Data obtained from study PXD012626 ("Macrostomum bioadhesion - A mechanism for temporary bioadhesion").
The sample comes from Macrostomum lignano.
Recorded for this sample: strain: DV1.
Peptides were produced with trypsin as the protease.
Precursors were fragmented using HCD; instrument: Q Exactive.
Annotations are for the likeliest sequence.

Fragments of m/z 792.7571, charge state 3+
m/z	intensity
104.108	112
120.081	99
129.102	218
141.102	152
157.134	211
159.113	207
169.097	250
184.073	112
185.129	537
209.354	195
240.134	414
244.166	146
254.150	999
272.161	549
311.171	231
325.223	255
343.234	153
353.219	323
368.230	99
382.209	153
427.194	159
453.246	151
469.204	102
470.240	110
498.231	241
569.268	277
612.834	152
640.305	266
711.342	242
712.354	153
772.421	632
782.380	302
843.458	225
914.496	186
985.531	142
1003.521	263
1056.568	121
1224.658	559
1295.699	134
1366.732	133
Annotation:
* 772.421 = y7
* 843.458 = y8 +A
* 914.496 = y9 +A
* 985.531 = y10 +A
* 1056.568 = y11 +A
* 1224.658 = y13 +PA
* 612.834 = y13^2+
* 1295.699 = y14 +A
* 1366.732 = y15 +A
* 1003.521 = y24^2+
* 185.129 = b2 +LA
* 272.161 = b3 +S
* 129.102 = y1-H2O
* 254.150 = b3-H2O
* 353.219 = b4-H2O
* 157.134 = a2
* 244.166 = a3
* 141.102 = int(AP-CO)
* 169.097 = int(AP)
* 240.134 = int(AAP)
* 311.171 = int(AAAP)
* 368.230 = int(PAAK)
* 382.209 = int(PAAAA)
* 427.194 = int(PSGGGA)
* 453.246 = int(PAAAAA)
Assignment: LASVPSGGGAAAAAAPAAAAAPAAKEEK
Estimated probability: 90%
Theoretical neutral mass: 2375.2445 Da | Cleavages seen: 11 of 27 | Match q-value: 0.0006 | Organism: Macrostomum lignano | Observed mass: 2375.249 Da